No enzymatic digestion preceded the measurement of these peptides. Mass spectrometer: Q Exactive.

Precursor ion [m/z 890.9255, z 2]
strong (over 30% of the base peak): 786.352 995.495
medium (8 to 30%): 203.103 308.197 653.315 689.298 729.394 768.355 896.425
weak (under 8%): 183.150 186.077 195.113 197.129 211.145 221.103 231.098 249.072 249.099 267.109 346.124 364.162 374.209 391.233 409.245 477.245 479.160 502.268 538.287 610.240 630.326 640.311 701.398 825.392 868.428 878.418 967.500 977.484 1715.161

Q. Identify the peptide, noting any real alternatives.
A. EHPLYQGAVPPLTEDD
Estimated confidence: 0.99
Runners-up: -

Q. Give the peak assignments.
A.
y_2	249.072
y_4	479.160
y_6	689.298
y_7	786.352
b_2	267.109
b_3	364.162
b_4	477.245
b_5	640.311
b_7	825.392
b_8	896.425
b_9	995.495
b_2-H2O	249.099
b_8-H2O	878.418
b_9-H2O	977.484
a_8	868.428
a_9	967.500
int. PL-CO	183.150
int. PP	195.113
int. VP	197.129
int. TE-CO	203.103
int. PL	211.145
int. TE	231.098
int. PPL	308.197
int. TED	346.124
int. PLY	374.209
int. PPLT	409.245
int. PLYQ	502.268
int. PPLTE	538.287
int. PLYQGA	630.326
int. PPLTED	653.315

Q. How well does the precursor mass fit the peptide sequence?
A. The calculated m/z equals 890.9230; accordingly, the error equals +2.8 ppm.

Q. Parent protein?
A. Extracellular serine/threonine protein kinase FAM20C (Fam20c, Q5MJS3, Mus musculus), residues 161 to 176.